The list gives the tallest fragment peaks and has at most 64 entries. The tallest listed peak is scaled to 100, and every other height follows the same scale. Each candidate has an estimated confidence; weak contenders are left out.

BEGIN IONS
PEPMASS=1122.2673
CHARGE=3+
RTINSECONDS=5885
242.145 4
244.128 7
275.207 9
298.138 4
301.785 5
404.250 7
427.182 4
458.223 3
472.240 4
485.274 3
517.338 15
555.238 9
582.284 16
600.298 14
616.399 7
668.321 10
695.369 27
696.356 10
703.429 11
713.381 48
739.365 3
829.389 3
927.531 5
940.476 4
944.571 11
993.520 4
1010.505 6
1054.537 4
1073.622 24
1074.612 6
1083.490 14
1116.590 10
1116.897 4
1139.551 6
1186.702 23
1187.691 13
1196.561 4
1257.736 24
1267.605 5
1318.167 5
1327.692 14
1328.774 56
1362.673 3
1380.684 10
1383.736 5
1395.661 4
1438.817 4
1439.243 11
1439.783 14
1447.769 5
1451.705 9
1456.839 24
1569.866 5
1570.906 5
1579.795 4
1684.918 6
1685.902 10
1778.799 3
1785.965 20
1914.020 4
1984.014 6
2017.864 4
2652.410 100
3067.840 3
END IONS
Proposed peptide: EVDKQLPEAEQLAQTDIQAAIEQLSVLEKK
Probability correct: 99%
Modified residues: none
Share of listed intensity explained: 77%
Bond coverage: 21 of 29
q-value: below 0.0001
Measured neutral mass: 3363.780 Da
Order not fixed by the main ion series: E1-K4, P7-A9, D16-I17, Q23-L24
Peak labels: 275.207 -> y2 | 404.250 -> y3 | 517.338 -> y4 | 616.399 -> y5 | 703.429 -> y6 | 944.571 -> y8 | 1073.622 -> y9 | 1186.702 -> y10 | 1257.736 -> y11 | 1328.774 -> y12 | 1456.839 -> y13 | 1684.918 -> y15 | 1785.965 -> y16 | 1914.020 -> y17 | 2652.410 -> y24 | 472.240 -> b4 | 600.298 -> b5 | 713.381 -> b6 | 1010.505 -> b9 | 1139.551 -> b10 | 1267.605 -> b11 | 1380.684 -> b12 | 1579.795 -> b14 | 1054.537 -> b19++ | 1438.817 -> y13-H2O | 1439.783 -> y13-NH3 | 582.284 -> b5-H2O | 695.369 -> b6-H2O | 696.356 -> b6-NH3 | 1362.673 -> b12-H2O | 1116.590 -> p-NH3+++ | 244.128 -> int(DK) | 298.138 -> int(PEA) | 427.182 -> int(PEAE) | 458.223 -> int(QTDI) | 555.238 -> int(PEAEQ) | 668.321 -> int(PEAEQL)

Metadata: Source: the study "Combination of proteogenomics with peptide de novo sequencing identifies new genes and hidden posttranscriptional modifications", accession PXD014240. Taxon: Sordaria macrospora. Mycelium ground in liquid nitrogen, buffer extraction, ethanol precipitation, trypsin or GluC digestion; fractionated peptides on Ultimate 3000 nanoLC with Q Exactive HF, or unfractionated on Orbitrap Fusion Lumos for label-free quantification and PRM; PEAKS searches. Experimental condition: strain: R19027 (wild type); genotype: wild type; genome: PRJNA391581; material: mycelium; time: 7 days; medium: BMM liquid medium; method: trypsin digestion, pH 8. The enzyme used for digestion was trypsin.